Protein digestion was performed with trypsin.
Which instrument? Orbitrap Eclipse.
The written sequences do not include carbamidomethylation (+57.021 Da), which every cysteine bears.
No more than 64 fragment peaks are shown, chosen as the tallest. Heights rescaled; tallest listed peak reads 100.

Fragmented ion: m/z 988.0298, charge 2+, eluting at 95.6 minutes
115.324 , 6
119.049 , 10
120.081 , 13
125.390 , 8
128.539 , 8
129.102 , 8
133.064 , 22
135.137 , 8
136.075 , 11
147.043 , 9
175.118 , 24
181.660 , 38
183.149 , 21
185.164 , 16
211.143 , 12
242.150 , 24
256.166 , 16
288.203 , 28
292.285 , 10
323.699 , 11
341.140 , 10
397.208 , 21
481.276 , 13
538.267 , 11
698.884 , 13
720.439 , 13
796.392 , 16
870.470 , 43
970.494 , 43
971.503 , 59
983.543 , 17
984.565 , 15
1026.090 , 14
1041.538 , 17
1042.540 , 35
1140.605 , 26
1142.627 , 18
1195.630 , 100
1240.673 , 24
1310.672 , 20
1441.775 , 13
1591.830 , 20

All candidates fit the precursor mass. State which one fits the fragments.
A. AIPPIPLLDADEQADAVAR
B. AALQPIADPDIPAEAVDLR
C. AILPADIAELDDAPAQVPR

Option B: AALQPIADPDIPAEAVDLR.

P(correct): 99%
Identified fragments: 175.118 = y1, 288.203 = y2, 870.470 = y8, 983.543 = y9, 1195.630 = y11, 1310.672 = y12, 1591.830 = y15, 256.166 = b3, 481.276 = b5, 397.208 = int PIAD